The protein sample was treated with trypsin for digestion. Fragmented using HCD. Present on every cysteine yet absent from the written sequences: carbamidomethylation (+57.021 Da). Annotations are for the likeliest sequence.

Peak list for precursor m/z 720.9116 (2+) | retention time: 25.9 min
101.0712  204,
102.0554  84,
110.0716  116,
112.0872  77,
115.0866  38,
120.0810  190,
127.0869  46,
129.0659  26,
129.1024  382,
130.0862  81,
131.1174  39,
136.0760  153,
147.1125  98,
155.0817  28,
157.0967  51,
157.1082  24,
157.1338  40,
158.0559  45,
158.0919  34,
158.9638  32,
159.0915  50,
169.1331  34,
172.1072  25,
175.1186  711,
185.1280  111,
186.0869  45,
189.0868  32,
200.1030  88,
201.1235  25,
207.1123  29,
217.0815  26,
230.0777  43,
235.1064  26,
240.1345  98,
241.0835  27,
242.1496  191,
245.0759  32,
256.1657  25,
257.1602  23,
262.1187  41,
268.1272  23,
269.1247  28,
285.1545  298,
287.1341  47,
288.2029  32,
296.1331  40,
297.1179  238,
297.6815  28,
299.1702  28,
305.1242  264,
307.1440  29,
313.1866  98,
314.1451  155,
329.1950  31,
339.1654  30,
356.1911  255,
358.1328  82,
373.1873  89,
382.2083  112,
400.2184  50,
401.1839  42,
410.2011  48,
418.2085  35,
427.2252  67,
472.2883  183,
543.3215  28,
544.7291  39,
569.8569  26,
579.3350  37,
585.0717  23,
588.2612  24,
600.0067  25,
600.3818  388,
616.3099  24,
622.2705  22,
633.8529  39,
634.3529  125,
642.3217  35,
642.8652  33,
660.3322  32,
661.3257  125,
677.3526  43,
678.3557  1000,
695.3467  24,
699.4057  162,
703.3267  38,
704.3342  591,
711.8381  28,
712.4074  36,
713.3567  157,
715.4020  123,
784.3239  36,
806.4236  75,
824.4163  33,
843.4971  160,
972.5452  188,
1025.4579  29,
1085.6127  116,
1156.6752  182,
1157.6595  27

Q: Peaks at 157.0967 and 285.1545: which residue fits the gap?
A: The residue matching the gap of 128.0578 is glutamine (Q), residue mass 128.0586.

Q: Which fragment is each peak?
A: 175.1186 (y1), 288.2029 (y2), 472.2883 (y4), 600.3818 (y5), 715.4020 (y6), 843.4971 (y7), 972.5452 (y8), 1085.6127 (y9), 543.3215 (y9^2+), 1156.6752 (y10), 642.8652 (y11^2+), 157.0967 (b1), 285.1545 (b2), 356.1911 (b3), 633.8529 (b11^2+), 157.1082 (y1-H2O), 158.0919 (y1-NH3), 634.3529 (y11-NH3^2+), 268.1272 (b2-NH3), 339.1654 (b3-NH3), 824.4163 (b7-NH3), 129.1024 (a1), 257.1602 (a2), 712.4074 (precursor-NH3^2+), 313.1866 (QAL internal), 101.0712 (imm. Q), 102.0554 (imm. E), 112.0872 (imm. R-NH3)

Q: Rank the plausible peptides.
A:
- [Carbamyl]-LQALEKDKPSLR, 0.99

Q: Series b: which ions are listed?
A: b1, b2, b3 and b11.

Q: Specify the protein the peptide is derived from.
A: Ribonuclease inhibitor (RNH1, P13489), residues 447 to 458.

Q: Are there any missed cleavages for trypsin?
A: Count: 1. Location: after K6.

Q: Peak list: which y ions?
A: y1, y2, y4, y5, y6, y7, y8, y9, y10 and y11.